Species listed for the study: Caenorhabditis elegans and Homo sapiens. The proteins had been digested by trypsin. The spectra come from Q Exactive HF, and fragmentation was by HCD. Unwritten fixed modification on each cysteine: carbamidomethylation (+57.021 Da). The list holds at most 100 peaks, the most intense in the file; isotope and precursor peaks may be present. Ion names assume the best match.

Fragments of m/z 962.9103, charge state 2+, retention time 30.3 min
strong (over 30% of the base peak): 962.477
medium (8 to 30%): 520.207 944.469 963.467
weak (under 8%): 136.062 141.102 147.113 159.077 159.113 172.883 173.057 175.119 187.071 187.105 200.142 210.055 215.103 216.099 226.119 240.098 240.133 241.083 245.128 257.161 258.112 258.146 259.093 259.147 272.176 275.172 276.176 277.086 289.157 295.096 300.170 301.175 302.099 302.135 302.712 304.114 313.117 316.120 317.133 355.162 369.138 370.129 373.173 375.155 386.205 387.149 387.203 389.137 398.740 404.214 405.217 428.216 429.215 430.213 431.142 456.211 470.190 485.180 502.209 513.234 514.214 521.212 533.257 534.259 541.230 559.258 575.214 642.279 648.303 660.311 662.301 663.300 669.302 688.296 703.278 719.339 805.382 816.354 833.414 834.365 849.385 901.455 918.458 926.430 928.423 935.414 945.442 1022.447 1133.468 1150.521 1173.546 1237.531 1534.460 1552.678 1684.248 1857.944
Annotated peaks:
ion	m/z
b2	159.077
b3-H2O	240.133
b3	258.146
b3 M+1	259.147
y2-H2O	277.086
y2	295.096
internal-DGE	302.099
internal-SVD	302.135
internal-STD	304.114
b4-H2O	355.162
b4	373.173
internal-STDA	375.155
internal-DGEE	431.142
y4-CH4SO	456.211
y4	520.207
y4 M+1	521.212
b6-H2O	541.230
y5	648.303
y6	719.339
y7-H2O	816.354
y7	834.365
y8	935.414
y9	1022.447
y11-CH4SO	1173.546
y11	1237.531
Best hit: ASVDGEESQSTDAKPQEM[Oxidation], 0.99
Calculated mass: 1923.8004 Da
Error: +2.9 ppm
Cleavages seen: 11 of 17
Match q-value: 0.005
Protein match: CSD domain-containing protein (cey-2, P91306)
Position in protein: 162-179
Species: Caenorhabditis elegans
Specificity: one end was not made by the enzyme